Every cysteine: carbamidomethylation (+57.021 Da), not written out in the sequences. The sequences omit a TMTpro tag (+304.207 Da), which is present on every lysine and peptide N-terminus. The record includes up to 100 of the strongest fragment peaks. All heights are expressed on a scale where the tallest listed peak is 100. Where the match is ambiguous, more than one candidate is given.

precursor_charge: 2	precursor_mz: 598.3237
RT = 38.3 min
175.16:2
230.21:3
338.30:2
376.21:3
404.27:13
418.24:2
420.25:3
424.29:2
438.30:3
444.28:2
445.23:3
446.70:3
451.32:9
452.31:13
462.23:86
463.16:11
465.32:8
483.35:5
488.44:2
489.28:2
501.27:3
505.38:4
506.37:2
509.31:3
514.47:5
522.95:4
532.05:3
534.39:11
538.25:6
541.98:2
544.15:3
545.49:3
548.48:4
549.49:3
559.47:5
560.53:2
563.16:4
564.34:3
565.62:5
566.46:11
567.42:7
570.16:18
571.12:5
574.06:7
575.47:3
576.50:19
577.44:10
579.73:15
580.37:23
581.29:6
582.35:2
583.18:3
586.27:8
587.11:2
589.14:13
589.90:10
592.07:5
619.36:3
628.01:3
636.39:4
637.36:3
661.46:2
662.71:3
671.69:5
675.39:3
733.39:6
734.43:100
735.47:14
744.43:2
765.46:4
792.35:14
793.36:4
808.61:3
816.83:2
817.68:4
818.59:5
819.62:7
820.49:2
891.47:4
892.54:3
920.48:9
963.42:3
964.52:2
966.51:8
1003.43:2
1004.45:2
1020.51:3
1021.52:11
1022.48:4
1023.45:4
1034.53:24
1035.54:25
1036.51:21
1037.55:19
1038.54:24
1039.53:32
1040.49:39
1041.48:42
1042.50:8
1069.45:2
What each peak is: 175.16: y1; 376.21: a1; 404.27: b1; 445.23: y3-NH3; 462.23: y3; 463.16: y3 M+1; 505.38: b2; 589.14: precursor-H2O 2+; 619.36: b3; 734.43: b4; 735.47: b4 M+1; 792.35: y6; 793.36: y6 M+1; 920.48: b5; 1003.43: b6-H2O; 1004.45: b6-NH3; 1021.52: b6; 1022.48: b6 M+1
Proposed sequence: VTNDWTR
Assignment confidence: firm
Modifications: only the fixed ones
Error: +0.9 ppm
Matched intensity: 33%

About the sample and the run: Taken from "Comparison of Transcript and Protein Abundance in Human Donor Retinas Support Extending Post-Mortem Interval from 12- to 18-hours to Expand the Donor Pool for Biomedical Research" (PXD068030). The specimen is from Homo sapiens. The study tested whether extending the post-mortem interval from 12 to 18 hours changes transcript and protein abundance in human donor retinas. Paired eyes from 7 donors were used: the right eye retina was preserved at 12 hours and the left eye at 18 hours. Proteins were measured by TMTpro 16-plex quantitative proteomics, with all samples in one multiplex split into high-pH fractions. Retina punches were lysed in SDS/TEAB by bead beating and sonication, then S-Trap trypsin digested and TMTpro 16-plex labelled. The mixture was split into 20 online high-pH fractions, then run on low-pH 140-min RP LC on an Orbitrap Eclipse with SPS-MS3. Sample conditions: material: retina (macular punch inferior to fovea); mixed in multiplex: post-mortem interval 12 h and 18 h, 7 donors; fraction: high pH fraction 21% acetonitrile. The sample was digested using trypsin. Spectra were recorded on Orbitrap Eclipse using CID fragmentation. MS2 resolution: low (0.5 m/z tolerance).